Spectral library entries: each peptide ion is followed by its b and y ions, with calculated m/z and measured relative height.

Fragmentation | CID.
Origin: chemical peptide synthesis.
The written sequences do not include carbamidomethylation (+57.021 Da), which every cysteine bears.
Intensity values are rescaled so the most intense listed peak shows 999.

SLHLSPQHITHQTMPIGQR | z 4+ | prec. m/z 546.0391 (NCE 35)
175.119 | 16 y1
180.603 | 1 y3^2+
201.123 | 20 b2
226.137 | 12 b4^2+
237.145 | 2 y4^2+
285.672 | 290 y5^2+
300.828 | 5 b8^3+
303.178 | 8 y2
318.179 | 11 b6^2+
338.182 | 65 b3
338.522 | 65 b9^3+
351.192 | 38 y6^2+
356.519 | 5 y9^3+
360.199 | 159 y3
372.205 | 5 b10^3+
382.208 | 16 b7^2+
390.201 | 6 y10^3+
427.896 | 104 y11^3+
450.738 | 73 b8^2+
451.266 | 87 b4
460.577 | 253 b12^3+
465.745 | 70 y8^2+
473.283 | 116 y4
473.582 | 116 y12^3+
494.260 | 976 b13^3+
507.280 | 94 b9^2+
516.268 | 34 y13^3+
534.274 | 94 y9^2+
537.940 | 137 b14^3+
538.298 | 137 b5
548.619 | 9 y14^3+
570.291 | 999 b15^3+
570.336 | 999 y5
577.630 | 56 y15^3+
584.798 | 38 y10^2+
607.986 | 30 b16^3+
626.333 | 86 b11^2+
626.993 | 93 b17^3+
635.351 | 15 b6
641.340 | 108 y11^2+
661.011 | 178 y17^3+
690.363 | 55 b12^2+
698.706 | 23 y18^3+
701.376 | 186 y6
709.870 | 61 y12^2+
740.886 | 215 b13^2+
763.410 | 36 b7
802.424 | 58 y7
806.407 | 241 b14^2+
822.425 | 18 y14^2+
865.941 | 13 y15^2+
900.469 | 6 b8
911.475 | 1 b16^2+
922.483 | 9 y16^2+
930.483 | 6 y8
939.986 | 1 b17^2+
1013.553 | 5 b9
1047.555 | 1 y18^2+
1067.542 | 1 y9
1114.600 | 3 b10
1168.589 | 1 y10
1251.659 | 1 b11

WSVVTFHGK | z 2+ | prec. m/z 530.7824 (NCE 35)
204.134 | 65 y2
274.119 | 265 b2
341.193 | 110 y3
373.187 | 134 b3
394.227 | 175 y7^2+
429.219 | 40 b7^2+
437.743 | 60 y8^2+
457.730 | 87 b8^2+
472.255 | 169 b4
488.262 | 250 y4
573.303 | 38 b5
589.309 | 657 y5
688.378 | 960 y6
720.372 | 23 b6
787.446 | 999 y7
857.430 | 156 b7
874.478 | 336 y8
914.452 | 54 b8

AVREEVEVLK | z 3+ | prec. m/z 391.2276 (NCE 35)
147.113 | 48 y1
164.111 | 5 b3^2+
171.113 | 76 b2
180.136 | 4 y3^2+
244.658 | 19 y4^2+
260.197 | 47 y2
293.153 | 82 b5^2+
294.192 | 69 y5^2+
327.214 | 22 b3
342.687 | 204 b6^2+
358.713 | 11 y6^2+
359.265 | 189 y3
407.209 | 53 b7^2+
423.234 | 1 y7^2+
456.257 | 49 b4
456.743 | 49 b8^2+
488.308 | 491 y4
501.285 | 999 y8^2+
513.285 | 13 b9^2+
550.819 | 189 y9^2+
585.299 | 180 b5
587.376 | 104 y5
684.367 | 64 b6
716.419 | 5 y6
813.410 | 18 b7
845.461 | 3 y7
912.479 | 10 b8

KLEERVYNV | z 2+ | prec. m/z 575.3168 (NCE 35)
232.129 | 100 y2
242.186 | 72 b2
250.639 | 1 b4^2+
328.690 | 9 b5^2+
371.229 | 110 b3
378.224 | 38 b6^2+
390.206 | 5 y6^2+
395.193 | 56 y3
454.727 | 9 y7^2+
459.756 | 216 b7^2+
494.261 | 123 y4
500.271 | 68 b4
511.269 | 14 y8^2+
516.777 | 999 b8^2+
650.362 | 166 y5
656.373 | 89 b5
755.441 | 195 b6
779.405 | 391 y6
908.447 | 908 y7
918.504 | 240 b7
1021.531 | 869 y8
1032.547 | 52 b8

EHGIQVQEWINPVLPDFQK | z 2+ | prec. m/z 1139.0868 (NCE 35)
324.130 | 5 b3
422.240 | 92 y3
437.214 | 14 b4
529.287 | 5 y9^2+
537.267 | 28 y4
554.265 | 1 b9^2+
565.273 | 22 b5
634.320 | 999 y5
664.341 | 50 b6
667.828 | 1 b11^2+
716.354 | 2 b12^2+
747.404 | 266 y6
792.400 | 33 b7
807.420 | 1 y13^2+
822.431 | 2 b14^2+
846.472 | 22 y7
856.954 | 3 y14^2+
921.442 | 73 b8
928.471 | 4 b16^2+
943.525 | 580 y8
1002.005 | 8 b17^2+
1006.036 | 14 y17^2+
1057.568 | 472 y9
1066.034 | 15 b18^2+
1074.565 | 49 y18^2+
1107.522 | 120 b9
1170.652 | 130 y10
1220.606 | 231 b10
1334.649 | 203 b11
1356.731 | 184 y11
1431.702 | 9 b12
1485.774 | 106 y12
1530.770 | 114 b13
1613.832 | 97 y13
1643.854 | 380 b14
1712.901 | 66 y14
1740.907 | 4 b15
1840.959 | 49 y15
1855.934 | 30 b16
1954.043 | 6 y16

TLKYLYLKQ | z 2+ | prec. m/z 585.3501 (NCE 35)
215.139 | 58 b2
253.652 | 1 b4^2+
275.171 | 216 y2
276.163 | 20 y4^2+
310.194 | 5 b5^2+
343.234 | 58 b3
388.255 | 160 y3
414.237 | 6 y6^2+
448.268 | 2 b7^2+
478.284 | 999 y7^2+
506.297 | 266 b4
512.315 | 90 b8^2+
534.826 | 76 y8^2+
551.319 | 377 y4
619.381 | 298 b5
664.403 | 350 y5
782.445 | 249 b6
827.466 | 680 y6
895.529 | 720 b7
955.561 | 339 y7
1023.624 | 667 b8
1068.645 | 3 y8

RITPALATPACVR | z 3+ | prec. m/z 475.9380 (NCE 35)
175.119 | 22 y1
253.131 | 13 y4^2+
270.169 | 3 b5^2+
270.192 | 3 b2
274.187 | 19 y2
301.658 | 356 y5^2+
326.711 | 36 b6^2+
352.181 | 113 y6^2+
362.229 | 305 b7^2+
371.240 | 29 b3
387.700 | 23 y7^2+
412.753 | 999 b8^2+
434.218 | 20 y3
444.242 | 15 y8^2+
461.279 | 57 b9^2+
468.293 | 26 b4
496.798 | 9 b10^2+
505.255 | 31 y4
528.287 | 6 y10^2+
539.330 | 71 b5
576.813 | 18 b11^2+
602.308 | 711 y5
626.348 | 27 b12^2+
635.353 | 11 y12^2+
652.414 | 86 b6
703.356 | 81 y6
723.451 | 141 b7
774.393 | 13 y7
824.499 | 108 b8

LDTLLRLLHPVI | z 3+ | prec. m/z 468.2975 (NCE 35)
132.102 | 2 y1
229.118 | 203 b2
231.170 | 6 y2
328.223 | 149 y3
330.166 | 29 b3
346.229 | 1 y6^2+
356.721 | 29 b6^2+
413.263 | 12 b7^2+
443.250 | 9 b4
480.821 | 106 y8^2+
537.363 | 150 y9^2+
538.335 | 232 b9^2+
578.366 | 20 y5
587.887 | 999 y10^2+
636.395 | 561 b11^2+
645.401 | 455 y11^2+
691.450 | 28 y6
712.435 | 5 b6
825.519 | 10 b7
847.551 | 44 y7
938.603 | 9 b8
960.635 | 1 y8
1075.662 | 1 b9

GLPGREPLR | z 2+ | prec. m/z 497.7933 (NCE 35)
171.113 | 27 b2
175.119 | 317 y1
241.148 | 3 b5^2+
268.166 | 3 b3
288.203 | 13 y2
325.187 | 48 b4
335.703 | 27 y5^2+
354.195 | 11 b7^2+
364.214 | 5 y6^2+
385.256 | 814 y3
410.737 | 19 b8^2+
412.741 | 999 y7^2+
469.283 | 40 y8^2+
481.288 | 143 b5
514.298 | 108 y4
610.331 | 635 b6
670.399 | 6 y5
707.383 | 11 b7
727.421 | 25 y6
820.468 | 537 b8
824.474 | 70 y7

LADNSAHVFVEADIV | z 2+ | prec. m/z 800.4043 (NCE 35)
231.170 | 4 y2
300.155 | 10 b3
346.197 | 6 y3
355.167 | 2 b7^2+
414.198 | 3 b4
417.234 | 12 y4
478.235 | 3 b9^2+
501.230 | 3 b5
546.277 | 25 y5
550.293 | 2 y10^2+
572.267 | 8 b6
592.291 | 75 b11^2+
593.809 | 8 y11^2+
627.809 | 59 b12^2+
645.345 | 15 y6
685.323 | 999 b13^2+
708.344 | 3 y13^2+
709.326 | 11 b7
741.865 | 559 b14^2+
792.414 | 5 y7
808.395 | 16 b8
891.482 | 3 y8
955.463 | 59 b9
1028.541 | 6 y9
1054.532 | 135 b10
1099.578 | 3 y10
1183.574 | 67 b11
1186.610 | 5 y11
1254.611 | 56 b12
1300.653 | 3 y12
1369.638 | 88 b13
1415.680 | 1 y13
1482.722 | 1 b14